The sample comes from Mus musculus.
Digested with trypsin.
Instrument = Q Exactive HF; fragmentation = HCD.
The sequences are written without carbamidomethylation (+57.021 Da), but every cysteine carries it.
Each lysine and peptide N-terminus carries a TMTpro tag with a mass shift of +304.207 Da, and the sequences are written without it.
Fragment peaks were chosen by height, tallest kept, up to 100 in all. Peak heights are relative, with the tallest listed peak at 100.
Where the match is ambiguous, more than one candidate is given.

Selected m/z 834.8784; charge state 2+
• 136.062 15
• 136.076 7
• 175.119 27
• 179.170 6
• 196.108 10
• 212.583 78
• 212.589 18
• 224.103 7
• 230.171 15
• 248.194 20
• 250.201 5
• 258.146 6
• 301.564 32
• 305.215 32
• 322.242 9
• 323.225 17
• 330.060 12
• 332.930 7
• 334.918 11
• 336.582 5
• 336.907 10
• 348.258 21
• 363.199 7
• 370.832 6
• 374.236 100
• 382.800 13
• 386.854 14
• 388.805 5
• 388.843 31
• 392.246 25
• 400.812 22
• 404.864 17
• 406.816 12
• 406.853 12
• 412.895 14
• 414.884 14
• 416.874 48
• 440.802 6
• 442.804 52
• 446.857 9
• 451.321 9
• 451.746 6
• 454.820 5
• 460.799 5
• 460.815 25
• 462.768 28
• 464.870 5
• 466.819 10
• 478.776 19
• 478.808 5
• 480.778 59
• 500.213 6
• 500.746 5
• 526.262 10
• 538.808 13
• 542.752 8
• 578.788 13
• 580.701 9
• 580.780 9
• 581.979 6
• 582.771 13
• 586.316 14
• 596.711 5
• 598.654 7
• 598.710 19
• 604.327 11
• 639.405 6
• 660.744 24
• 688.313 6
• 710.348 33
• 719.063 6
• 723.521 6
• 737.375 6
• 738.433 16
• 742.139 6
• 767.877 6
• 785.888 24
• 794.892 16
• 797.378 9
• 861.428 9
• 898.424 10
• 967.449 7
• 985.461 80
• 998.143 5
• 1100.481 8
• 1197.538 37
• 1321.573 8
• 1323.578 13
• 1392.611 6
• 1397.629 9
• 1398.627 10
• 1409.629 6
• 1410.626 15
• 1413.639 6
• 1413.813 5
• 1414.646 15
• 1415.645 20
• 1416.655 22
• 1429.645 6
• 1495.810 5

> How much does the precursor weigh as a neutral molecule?
By the relation M = (m/z − 1.00728) × 2, M is 1667.742 Da.

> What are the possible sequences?
S[Phospho]PDSTSPSYSTR [99%]

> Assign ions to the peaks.
175.12: y1
363.20: y3
526.26: y4
710.35: y6
797.38: y7
898.42: y8
985.46: y9
1100.48: y10
1197.54: y11
967.45: y9-H2O
586.32: b3-H3PO4
861.43: b6-H3PO4
785.89: precursor-H3PO4^2
136.08: immonium Y
305.22: intact tag

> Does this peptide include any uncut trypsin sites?
No, none.